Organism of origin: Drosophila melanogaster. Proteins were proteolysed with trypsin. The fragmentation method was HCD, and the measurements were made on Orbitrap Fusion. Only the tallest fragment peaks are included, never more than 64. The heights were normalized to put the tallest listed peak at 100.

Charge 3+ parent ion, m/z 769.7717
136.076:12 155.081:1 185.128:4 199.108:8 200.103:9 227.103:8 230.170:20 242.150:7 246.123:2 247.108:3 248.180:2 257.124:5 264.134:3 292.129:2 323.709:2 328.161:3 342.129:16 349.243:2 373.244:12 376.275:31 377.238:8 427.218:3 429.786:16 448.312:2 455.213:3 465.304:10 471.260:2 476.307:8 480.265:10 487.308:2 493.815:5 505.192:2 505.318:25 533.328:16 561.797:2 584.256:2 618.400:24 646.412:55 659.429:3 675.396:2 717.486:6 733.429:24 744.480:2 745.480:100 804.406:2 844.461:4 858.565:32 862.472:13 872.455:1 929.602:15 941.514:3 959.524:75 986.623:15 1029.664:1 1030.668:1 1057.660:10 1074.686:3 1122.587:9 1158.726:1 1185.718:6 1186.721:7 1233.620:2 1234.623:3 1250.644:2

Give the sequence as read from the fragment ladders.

Precursor record: m/z 769.7717 | charge 3+ | neutral mass 2306.293 Da.

We read the y series from the C-terminus, starting from water plus a proton (19.018):
y1 376.275: +357.257 = K(+229.16)
y2 505.318: +129.043 = E
y3 618.400: +113.082 = L/I
y4 733.429: +115.029 = D
y5 862.472: +129.043 = E
y6 959.524: +97.052 = P
y7 1122.587: +163.063 = Y
y8 1250.644: +128.057 = Q
The last y ion falls 1056.66 short of MH+, which corresponds to an open gap

b ladder as read from the N-terminus, with a proton (1.007) as the base:
b1 377.238: +376.231 = F with the terminal +229.16
b2 476.307: +99.069 = V
b3 533.328: +57.021 = G
b4 646.412: +113.084 = L/I
b5 745.480: +99.068 = V
b6 858.565: +113.085 = L/I
b7 929.602: +71.037 = A
b8 986.623: +57.021 = G
b9 1057.660: +71.037 = A
b10 1185.718: +128.058 = Q

The peptide (tmt)-FVGLVLAGAQYPEDLEK(tmt) is the match, with a theoretical mass of 2306.293 Da. The steps do not tell L from I, so the letters chosen there are not shown by the ladders.

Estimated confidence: near certain, 99%
Annotation: 136.08 is imm. Y | 185.13 is LA internal | 199.11 is PE-CO internal | 200.10 is AQ internal | 227.10 is PE internal | 230.17 is tag ion | 242.15 is LAG internal | 257.12 is GAQ internal | 264.13 is QY-CO internal | 292.13 is QY internal | 328.16 is AGAQ internal | 342.13 is PED internal | 349.24 is a1 | 376.28 is y1 | 377.24 is b1 | 448.31 is a2 | 455.21 is PEDL internal | 471.26 is y6-H2O(2+) | 476.31 is b2 | 480.27 is y6(2+) | 487.31 is y2-H2O | 505.19 is YPED internal | 505.32 is y2 | 533.33 is b3 | 561.80 is y7(2+) | 584.26 is PEDLE internal | 618.40 is y3 | 646.41 is b4 | 717.49 is a5 | 733.43 is y4 | 745.48 is b5 | 844.46 is y5-H2O | 858.57 is b6 | 862.47 is y5 | 929.60 is b7 | 941.51 is y6-H2O | 959.52 is y6 | 986.62 is b8 | 1029.66 is a9 | 1030.67 is a9 iso1 | 1057.66 is b9 | 1122.59 is y7 | 1185.72 is b10 | 1186.72 is b10 iso1 | 1233.62 is y8-NH3 | 1234.62 is y8-NH3 iso1 | 1250.64 is y8